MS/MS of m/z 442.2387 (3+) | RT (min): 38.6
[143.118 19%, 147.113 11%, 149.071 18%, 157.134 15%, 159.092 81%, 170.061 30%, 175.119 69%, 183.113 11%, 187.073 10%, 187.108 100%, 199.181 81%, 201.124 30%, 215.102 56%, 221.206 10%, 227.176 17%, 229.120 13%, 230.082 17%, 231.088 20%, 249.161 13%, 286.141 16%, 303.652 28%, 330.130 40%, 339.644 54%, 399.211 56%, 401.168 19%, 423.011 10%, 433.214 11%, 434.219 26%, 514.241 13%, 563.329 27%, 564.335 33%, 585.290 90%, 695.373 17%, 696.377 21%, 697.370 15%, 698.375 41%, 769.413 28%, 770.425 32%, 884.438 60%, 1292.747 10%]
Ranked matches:
#1 IIDVDALWSHR	0.99
Modifications: none
Formula: C60H93N17O17
Precursor error: +0.6 ppm
Share of listed intensity explained: 64%
Bonds covered: 7 of 10
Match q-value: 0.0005
Measured neutral mass: 1323.694 Da
Annotation:
175.119: y1 +R
399.211: y3 +SH
585.290: y4 +W
698.375: y5 +L
769.413: y6 +A
884.438: y7 +D
227.176: b2 +II
199.181: a2
187.073: int DA
187.108: int DV-CO
201.124: int ID-CO
215.102: int DV
229.120: int ID
286.141: int VDA
330.130: int DVD
401.168: int DVDA
159.092: imm. W

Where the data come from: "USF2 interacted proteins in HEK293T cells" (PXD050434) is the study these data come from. Biological source: Homo sapiens. The sample: strain: HEK293T; material: cells; genotype: overexpression of GFP-USF2; treatment: GFP-Trap pull-down (bait GFP-USF2); extract: GFP-Trap eluate. Protein cleavage by trypsin. Acquisition: HCD on Orbitrap Exploris 240.